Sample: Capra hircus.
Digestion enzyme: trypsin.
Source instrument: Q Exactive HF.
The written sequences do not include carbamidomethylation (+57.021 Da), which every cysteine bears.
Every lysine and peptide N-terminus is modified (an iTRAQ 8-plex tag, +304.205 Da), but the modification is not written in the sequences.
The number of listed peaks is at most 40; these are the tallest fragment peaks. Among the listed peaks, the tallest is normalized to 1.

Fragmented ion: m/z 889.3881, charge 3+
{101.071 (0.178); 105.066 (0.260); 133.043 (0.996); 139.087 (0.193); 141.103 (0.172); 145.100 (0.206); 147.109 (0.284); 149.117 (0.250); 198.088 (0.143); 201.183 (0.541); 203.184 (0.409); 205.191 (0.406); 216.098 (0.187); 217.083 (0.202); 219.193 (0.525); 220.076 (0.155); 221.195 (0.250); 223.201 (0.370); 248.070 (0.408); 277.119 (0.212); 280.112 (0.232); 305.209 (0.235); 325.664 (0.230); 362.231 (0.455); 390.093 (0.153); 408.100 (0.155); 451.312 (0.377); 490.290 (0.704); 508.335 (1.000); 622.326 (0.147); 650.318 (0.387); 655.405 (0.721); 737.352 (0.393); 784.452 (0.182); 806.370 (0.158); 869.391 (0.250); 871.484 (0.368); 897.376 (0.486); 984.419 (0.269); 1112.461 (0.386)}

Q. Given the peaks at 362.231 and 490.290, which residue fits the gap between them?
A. The spacing of 128.059 matches glutamine (Q), whose residue mass is 128.059.

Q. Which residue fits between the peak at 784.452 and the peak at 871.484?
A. That is a gap of 87.032, so it matches serine (S) (residue mass 87.032).

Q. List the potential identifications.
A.
  GQCSCSQCSCFESEFGK [0.99]

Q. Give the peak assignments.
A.
* 101.071 = imm. Q
* 133.043 = imm. C(cam)
* 198.088 = int(SQ-H2O)
* 216.098 = int(SQ)
* 217.083 = int(ES)
* 220.076 = int(CS-CO)
* 248.070 = int(CS)
* 277.119 = int(FE)
* 305.209 = cleaved tag
* 362.231 = b(1)
* 408.100 = int(CSC)
* 451.312 = y(1)
* 490.290 = b(2)
* 508.335 = y(2)
* 622.326 = a(3)
* 650.318 = b(3)
* 655.405 = y(3)
* 737.352 = b(4)
* 784.452 = y(4)
* 869.391 = a(5)
* 871.484 = y(5)
* 897.376 = b(5)
* 984.419 = b(6)
* 1112.461 = b(7)

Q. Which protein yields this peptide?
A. Integrin beta (A0A8C2NYP8), residues 536 to 552; it is shared, with other genes numbering 3.

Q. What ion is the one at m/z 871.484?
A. That peak, m/z 871.484, is y(5): the last 5 residues (SEFGK), charge 1+.